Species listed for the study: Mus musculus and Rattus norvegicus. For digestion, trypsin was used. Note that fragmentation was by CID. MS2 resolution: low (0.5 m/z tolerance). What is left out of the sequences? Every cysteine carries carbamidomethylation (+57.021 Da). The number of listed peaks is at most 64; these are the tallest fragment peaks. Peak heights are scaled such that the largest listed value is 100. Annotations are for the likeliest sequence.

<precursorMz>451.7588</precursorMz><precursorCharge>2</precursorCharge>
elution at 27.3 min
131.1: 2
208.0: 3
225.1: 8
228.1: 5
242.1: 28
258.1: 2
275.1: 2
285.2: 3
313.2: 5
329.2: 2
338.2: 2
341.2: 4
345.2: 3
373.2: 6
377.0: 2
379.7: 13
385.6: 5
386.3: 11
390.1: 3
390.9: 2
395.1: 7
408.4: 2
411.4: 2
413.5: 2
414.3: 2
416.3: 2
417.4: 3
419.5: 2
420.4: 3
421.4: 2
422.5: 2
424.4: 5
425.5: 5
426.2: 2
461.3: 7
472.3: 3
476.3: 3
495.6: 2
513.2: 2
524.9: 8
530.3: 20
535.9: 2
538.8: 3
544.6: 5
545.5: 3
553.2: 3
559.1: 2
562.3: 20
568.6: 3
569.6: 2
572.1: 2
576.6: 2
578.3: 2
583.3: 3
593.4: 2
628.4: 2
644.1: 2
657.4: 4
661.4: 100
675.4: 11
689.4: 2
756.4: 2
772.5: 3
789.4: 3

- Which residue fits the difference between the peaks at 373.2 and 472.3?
  The step is 99.1; valine (V) has residue mass 99.1 and matches it.

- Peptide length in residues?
  Residue count: 7.

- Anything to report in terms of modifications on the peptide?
  Yes, it carries formylation on K5.

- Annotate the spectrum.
  530.3 y4+, 661.4 y5+, 789.4 y6+, 242.1 b2+, 373.2 b3+, 472.3 b4+, 414.3 y3-NH3+, 225.1 b2-NH3+, 345.2 a3+

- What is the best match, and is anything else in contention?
  LQMVK(fo)QK, strong, 90%

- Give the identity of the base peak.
  m/z 661.4 is identified as y5+, representing the last 5 residues (MVKQK), charge 1+.

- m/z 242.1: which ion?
  The signal at m/z 242.1 corresponds to b2+, namely the first 2 residues (LQ), charge 1+.

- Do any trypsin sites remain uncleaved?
  None were missed.

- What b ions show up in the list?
  b2, b3 and b4.